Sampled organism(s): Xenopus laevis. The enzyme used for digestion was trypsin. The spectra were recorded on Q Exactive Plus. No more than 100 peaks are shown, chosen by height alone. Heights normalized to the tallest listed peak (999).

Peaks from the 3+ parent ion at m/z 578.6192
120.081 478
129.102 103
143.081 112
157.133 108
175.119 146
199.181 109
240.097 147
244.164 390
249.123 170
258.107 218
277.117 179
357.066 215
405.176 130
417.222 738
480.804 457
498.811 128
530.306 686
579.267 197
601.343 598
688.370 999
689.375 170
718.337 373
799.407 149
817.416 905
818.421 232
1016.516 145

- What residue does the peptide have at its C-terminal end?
  Residue: arginine (R).

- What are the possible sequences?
  FEQELAAQESALNQR (99%)

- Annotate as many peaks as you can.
  y6 688.37 | y7 817.42 | y3 417.22 | y4 530.31 | y5 601.34 | F immonium 120.08 | b6 718.34 | y7 iso1 818.42 | int EQ 258.11 | b2 277.12 | a2 249.12 | y6 iso1 689.38 | y7-H2O 799.41 | int EQ-H2O 240.10 | y1 175.12 | y9 1016.52 | b3 405.18 | int AA 143.08

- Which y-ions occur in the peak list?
  y1, y3, y4, y5, y6, y7 and y9.

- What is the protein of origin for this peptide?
  Nucleobindin-1 (nucb1.L, A0A8J0T8A3), residues 376 to 390; number of other genes with the same peptide: 1.

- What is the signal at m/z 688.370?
  The annotation at m/z 688.370 is y6, which stands for the last 6 residues (SALNQR), charge 1+.